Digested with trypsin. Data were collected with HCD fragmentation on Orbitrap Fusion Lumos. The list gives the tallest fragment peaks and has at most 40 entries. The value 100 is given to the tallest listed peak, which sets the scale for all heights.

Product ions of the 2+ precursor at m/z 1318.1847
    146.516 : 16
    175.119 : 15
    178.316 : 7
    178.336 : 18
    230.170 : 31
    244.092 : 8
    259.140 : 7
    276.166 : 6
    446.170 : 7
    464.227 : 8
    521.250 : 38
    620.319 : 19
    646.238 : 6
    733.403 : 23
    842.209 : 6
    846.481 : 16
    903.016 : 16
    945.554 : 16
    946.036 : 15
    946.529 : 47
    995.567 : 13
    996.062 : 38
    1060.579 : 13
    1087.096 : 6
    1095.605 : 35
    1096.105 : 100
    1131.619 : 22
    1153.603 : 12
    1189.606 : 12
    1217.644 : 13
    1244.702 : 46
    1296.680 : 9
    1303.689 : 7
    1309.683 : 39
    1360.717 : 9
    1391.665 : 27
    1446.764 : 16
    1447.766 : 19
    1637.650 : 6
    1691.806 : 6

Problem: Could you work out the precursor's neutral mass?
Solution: That works out to 2634.355 Da: (m/z − 1.00728) × 2.

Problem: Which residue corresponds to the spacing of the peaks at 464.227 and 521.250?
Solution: The gap comes to 57.023. The residue that fits is glycine (G), residue mass 57.021.

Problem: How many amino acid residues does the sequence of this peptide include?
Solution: Its length is 23 residues.

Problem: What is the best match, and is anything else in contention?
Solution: AMQDAEVSK[TMT6plex]SDIGEVILVGGMTR
Reliability: 99%

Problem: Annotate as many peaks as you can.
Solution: y1 (175.12), tag ion (230.17), int QD (244.09), y2-NH3 (259.14), y2 (276.17), b4 (446.17), y4 (464.23), y5 (521.25), y6 (620.32), y7 (733.40), y8 (846.48), y9 (945.55), y16++ (946.04), y17++ (995.57), y19-NH3++ (1087.10), y19++ (1095.61), y11 (1131.62), b9 (1189.61), y12 (1244.70), prec-NH3++ (1309.68), b11 (1391.67), y14 (1446.76), y14 iso1 (1447.77)

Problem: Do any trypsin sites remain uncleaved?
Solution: Yes: after K9 (1 in all).

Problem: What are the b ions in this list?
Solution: b4, b9 and b11.

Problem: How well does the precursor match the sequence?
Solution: theoretical_mz=1318.1853; error=-0.4 ppm.

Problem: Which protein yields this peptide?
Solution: Stress-70 protein, mitochondrial (HSPA9, P38646), residues 369 to 391.